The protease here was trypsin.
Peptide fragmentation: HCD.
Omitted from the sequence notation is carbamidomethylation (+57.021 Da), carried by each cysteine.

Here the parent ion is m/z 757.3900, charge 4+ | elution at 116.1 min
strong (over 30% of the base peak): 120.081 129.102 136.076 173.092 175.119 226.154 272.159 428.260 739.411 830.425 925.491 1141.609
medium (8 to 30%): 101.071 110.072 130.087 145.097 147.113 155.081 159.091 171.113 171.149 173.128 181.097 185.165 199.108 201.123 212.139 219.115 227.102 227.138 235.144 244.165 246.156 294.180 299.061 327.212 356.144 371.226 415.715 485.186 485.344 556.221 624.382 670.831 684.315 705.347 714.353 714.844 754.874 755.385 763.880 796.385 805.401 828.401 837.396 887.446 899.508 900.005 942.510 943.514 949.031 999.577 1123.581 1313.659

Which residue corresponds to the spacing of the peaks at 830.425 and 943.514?
Observed 113.089, residue mass 113.084, matched to leucine or isoleucine (L/I).

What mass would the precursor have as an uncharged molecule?
3025.531 Da; that is (m/z − 1.00728) times 4.

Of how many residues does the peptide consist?
Length: 27 residues.

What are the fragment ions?
y1-H2O 129.102
y7 830.425
y10 1141.609
b7 739.411
b4 428.260
b2-NH3++ 120.081
int VAT 272.159
int AT 173.092
b8 925.491
b6 624.382
b14++ 763.880
y1 147.113
int TP-H2O 181.097
int AT-CO 145.097
int TP 199.108
y1-NH3 130.087
int PEEEA 556.221
int PEEE 485.186
b13++ 714.353
b15++ 837.396
int VA 171.113
b13-H2O++ 705.347
int PEEEAK 684.315
y8 943.514
int PE 227.102
y10-H2O 1123.581
b15-H2O++ 828.401
b12++ 670.831
int PEE 356.144
W immonium 159.091
y7++ 415.715
int AT-H2O 155.081
b3 327.212
b14-H2O++ 754.874

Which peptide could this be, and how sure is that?
RVATPVDWKDGDSVM[Oxidation]VLPTIPEEEAKK (prob. 99%)